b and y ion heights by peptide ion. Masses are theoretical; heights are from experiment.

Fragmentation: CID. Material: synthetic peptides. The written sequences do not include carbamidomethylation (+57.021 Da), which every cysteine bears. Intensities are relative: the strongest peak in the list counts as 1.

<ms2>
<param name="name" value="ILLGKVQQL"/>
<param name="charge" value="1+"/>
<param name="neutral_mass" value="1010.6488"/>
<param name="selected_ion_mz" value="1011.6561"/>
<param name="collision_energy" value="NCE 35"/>
<Mz>624.444 880.561 752.503 785.488 672.404 525.376 615.382 898.572 397.281 340.259 388.219</Mz>
<RelativeIntensity>1.000 0.940 0.610 0.460 0.400 0.290 0.120 0.100 0.050 0.040 0.010</RelativeIntensity>
<ann>"b6+" "b8+" "b7+" "y7+" "y6+" "b5+" "y5+" "y8+" "b4+" "b3+" "y3+"</ann>
</ms2>

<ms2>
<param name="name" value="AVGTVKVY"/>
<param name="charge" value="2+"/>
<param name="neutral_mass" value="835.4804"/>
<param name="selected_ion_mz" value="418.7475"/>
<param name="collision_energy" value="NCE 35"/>
<Mz>666.382 171.113 655.414 182.081 508.313 329.182 609.361 228.134 281.150 383.229 428.250 556.345 328.211 333.695</Mz>
<RelativeIntensity>1.000 0.289 0.193 0.108 0.108 0.060 0.036 0.024 0.024 0.024 0.024 0.024 0.012 0.012</RelativeIntensity>
<ann>"y6+" "b2+" "b7+" "y1+" "y4+" "b4+" "y5+" "b3+" "y2+" "y7++" "b5+" "b6+" "b7++" "y6++"</ann>
</ms2>

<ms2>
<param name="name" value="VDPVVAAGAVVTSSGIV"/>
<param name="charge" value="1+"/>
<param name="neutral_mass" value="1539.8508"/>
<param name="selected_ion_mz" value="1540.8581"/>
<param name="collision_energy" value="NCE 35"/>
<Mz>1423.779 879.493 978.562 780.425 1310.695 1079.609 1253.674 1166.642 1031.573 1130.642 1326.763 960.536 889.499</Mz>
<RelativeIntensity>1.000 0.250 0.170 0.130 0.130 0.070 0.050 0.040 0.030 0.030 0.030 0.020 0.010</RelativeIntensity>
<ann>"b16+" "b10+" "b11+" "b9+" "b15+" "b12+" "b14+" "b13+" "y12+" "y13+" "y15+" "y11+" "y10+"</ann>
</ms2>

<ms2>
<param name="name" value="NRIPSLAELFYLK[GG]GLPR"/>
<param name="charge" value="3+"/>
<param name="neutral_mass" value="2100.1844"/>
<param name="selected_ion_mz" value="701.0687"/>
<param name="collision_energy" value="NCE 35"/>
<Mz>916.027 442.277 915.517 830.464 272.172 684.415 1141.636 881.484 960.562 994.568 797.499 497.788 652.854 571.322 1107.631 385.256 554.319 681.404 1304.700 384.235 441.246 752.441 859.485 1417.784 480.785 610.861 709.396 399.253 858.975 284.664 481.288 568.320 675.382 767.443 271.151 342.711 964.044 376.724 810.959 341.206 1220.715</Mz>
<RelativeIntensity>1.000 0.600 0.530 0.480 0.430 0.340 0.260 0.250 0.250 0.230 0.210 0.180 0.170 0.160 0.130 0.120 0.120 0.100 0.100 0.090 0.090 0.090 0.090 0.090 0.080 0.070 0.070 0.060 0.060 0.040 0.040 0.040 0.040 0.040 0.030 0.030 0.030 0.020 0.020 0.010 0.010</RelativeIntensity>
<ann>"y15++" "y4+" "b15++" "b13++" "y2+" "y5+" "b10+" "b8+" "y7+" "b9+" "y6+" "b9++" "b11++" "b10++" "y8+" "y3+" "y8++" "b6+" "b11+" "b3+" "b8++" "b7+" "y14++" "b12+" "y7++" "y9++" "b12++" "y6++" "b14++" "b5++" "b4+" "b5+" "y10++" "y12++" "b2+" "y5++" "b16++" "b7++" "y13++" "b6++" "y9+"</ann>
</ms2>

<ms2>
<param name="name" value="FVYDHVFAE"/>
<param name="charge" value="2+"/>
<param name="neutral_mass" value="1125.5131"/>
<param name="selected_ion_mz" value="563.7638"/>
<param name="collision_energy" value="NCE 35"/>
<Mz>880.384 219.098 979.452 908.430 247.144 761.362 490.237 440.695 717.320 366.166 662.293 465.234 410.207 454.719 525.234 602.293</Mz>
<RelativeIntensity>1.000 0.630 0.590 0.570 0.240 0.160 0.150 0.080 0.080 0.070 0.050 0.040 0.030 0.030 0.030 0.030</RelativeIntensity>
<ann>"y7+" "y2+" "y8+" "b7+" "b2+" "b6+" "b8++" "y7++" "y6+" "y3+" "b5+" "y4+" "b3+" "b7++" "b4+" "y5+"</ann>
</ms2>

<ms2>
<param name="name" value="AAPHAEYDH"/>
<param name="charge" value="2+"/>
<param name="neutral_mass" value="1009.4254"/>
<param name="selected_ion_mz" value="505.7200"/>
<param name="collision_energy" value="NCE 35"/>
<Mz>434.683 634.247 386.156 855.363 868.358 470.201 771.306 156.077 377.193 563.210 434.167 448.230 577.273</Mz>
<RelativeIntensity>1.000 0.080 0.040 0.040 0.040 0.030 0.030 0.020 0.020 0.020 0.010 0.010 0.010</RelativeIntensity>
<ann>"y7++" "y5+" "y6++" "b8+" "y7+" "y8++" "y6+" "y1+" "b4+" "y4+" "y3+" "b5+" "b6+"</ann>
</ms2>

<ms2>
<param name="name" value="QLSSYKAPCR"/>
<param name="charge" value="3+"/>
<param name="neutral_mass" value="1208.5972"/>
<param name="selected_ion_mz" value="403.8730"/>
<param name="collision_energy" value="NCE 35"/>
<Mz>397.703 484.735 432.202 441.219 216.605 252.123 316.171</Mz>
<RelativeIntensity>1.000 0.070 0.060 0.030 0.020 0.020 0.020</RelativeIntensity>
<ann>"y6++" "y8++" "y3+" "y7++" "y3++" "y4++" "y5++"</ann>
</ms2>

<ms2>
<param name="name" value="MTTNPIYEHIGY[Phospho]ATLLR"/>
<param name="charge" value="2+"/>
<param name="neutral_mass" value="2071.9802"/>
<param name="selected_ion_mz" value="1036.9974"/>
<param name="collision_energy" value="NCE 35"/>
<Mz>813.408 873.423 1123.566 1415.672 986.507 1200.572 870.429 920.953 1625.809 1087.488 1252.609 573.372 816.402 950.429 1500.623 764.882 1528.756 1571.660 1898.876 502.335 971.477 821.386 1257.593 401.287 562.287 658.323 786.334 949.942 1785.792 708.340 893.400 1739.852 448.186 629.300 836.857 1672.708 545.239 600.790 750.815</Mz>
<RelativeIntensity>1.000 0.700 0.650 0.630 0.390 0.350 0.310 0.290 0.250 0.220 0.170 0.110 0.100 0.100 0.100 0.090 0.090 0.080 0.080 0.070 0.070 0.060 0.060 0.040 0.040 0.040 0.040 0.040 0.040 0.030 0.030 0.030 0.020 0.020 0.020 0.020 0.010 0.010 0.010</RelativeIntensity>
<ann>"y13++" "y7+" "y9+" "y11+" "y8+" "b10+" "y14++" "y15++" "y13+" "b9+" "y10+" "y5+" "y6+" "b8+" "b12+" "y12++" "y12+" "b13+" "b16+" "y4+" "y16++" "b7+" "b11+" "y3+" "y9++" "b6+" "b13++" "b16++" "b15+" "y11++" "b15++" "y14+" "b4+" "b11++" "b14++" "b14+" "b5+" "b10++" "b12++"</ann>
</ms2>

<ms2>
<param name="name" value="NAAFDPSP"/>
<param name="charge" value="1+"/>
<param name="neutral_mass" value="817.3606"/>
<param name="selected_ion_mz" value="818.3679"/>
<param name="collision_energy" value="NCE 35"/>
<Mz>703.305 519.220 300.155 415.182 562.251 633.288 704.325 257.124 404.193 616.273</Mz>
<RelativeIntensity>1.000 0.610 0.300 0.290 0.140 0.120 0.110 0.090 0.080 0.060</RelativeIntensity>
<ann>"b7+" "b5+" "y3+" "y4+" "y5+" "y6+" "y7+" "b3+" "b4+" "b6+"</ann>
</ms2>

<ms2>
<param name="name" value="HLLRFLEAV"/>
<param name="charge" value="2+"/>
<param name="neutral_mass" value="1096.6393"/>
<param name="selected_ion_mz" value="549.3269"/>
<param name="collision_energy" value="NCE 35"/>
<Mz>490.787 455.269 847.504 251.150 960.588 909.531 390.748 780.488 734.420 980.568 520.335 189.123 364.234 667.404 318.166</Mz>
<RelativeIntensity>1.000 0.540 0.470 0.250 0.130 0.120 0.100 0.090 0.070 0.050 0.030 0.020 0.020 0.020 0.010</RelativeIntensity>
<ann>"b8++" "b7++" "y7+" "b2+" "y8+" "b7+" "b6++" "b6+" "y6+" "b8+" "b4+" "y2+" "b3+" "b5+" "y3+"</ann>
</ms2>

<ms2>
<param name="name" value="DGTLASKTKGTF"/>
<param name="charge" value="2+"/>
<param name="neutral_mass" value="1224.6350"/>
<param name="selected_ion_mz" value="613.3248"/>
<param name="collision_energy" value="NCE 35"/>
<Mz>555.811 839.462 768.425 476.777 553.298 274.103 527.301 681.393 902.494 530.785 458.225 952.546 452.250 774.399 341.200 387.187 420.235 959.516 267.134 324.155 545.257 384.716 387.703 480.261 673.352</Mz>
<RelativeIntensity>1.000 0.570 0.540 0.190 0.160 0.150 0.150 0.140 0.130 0.110 0.100 0.100 0.070 0.070 0.060 0.050 0.040 0.040 0.030 0.030 0.030 0.020 0.020 0.020 0.020</RelativeIntensity>
<ann>"y11++" "y8+" "y7+" "y9++" "y5+" "b3+" "y10++" "y6+" "b9+" "b11++" "b5+" "y9+" "y4+" "b8+" "y6++" "b4+" "y8++" "b10+" "y2+" "y3+" "b6+" "y7++" "b8++" "b10++" "b7+"</ann>
</ms2>

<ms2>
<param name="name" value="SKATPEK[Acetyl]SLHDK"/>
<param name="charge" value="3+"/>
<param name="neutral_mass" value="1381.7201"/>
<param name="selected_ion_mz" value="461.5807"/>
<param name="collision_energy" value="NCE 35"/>
<Mz>584.304 498.261 548.785 599.315 449.735 216.134 385.214 618.815 388.219 399.199 262.140 512.283 561.301 769.420 392.714 614.314 995.516 147.113 287.171 300.161 436.230 784.420 984.536 200.103 307.661 485.272 871.452</Mz>
<RelativeIntensity>1.000 0.820 0.250 0.210 0.160 0.140 0.140 0.120 0.090 0.080 0.070 0.070 0.070 0.070 0.060 0.040 0.040 0.030 0.030 0.030 0.020 0.020 0.020 0.010 0.010 0.010 0.010</RelativeIntensity>
<ann>"y10++" "y8++" "y9++" "y5+" "y7++" "b2+" "y6++" "b11++" "b4+" "y3+" "y2+" "y4+" "b10++" "y6+" "b7++" "b6+" "y8+" "y1+" "b3+" "y5++" "b8++" "b7+" "b9+" "y3++" "b6++" "b5+" "b8+"</ann>
</ms2>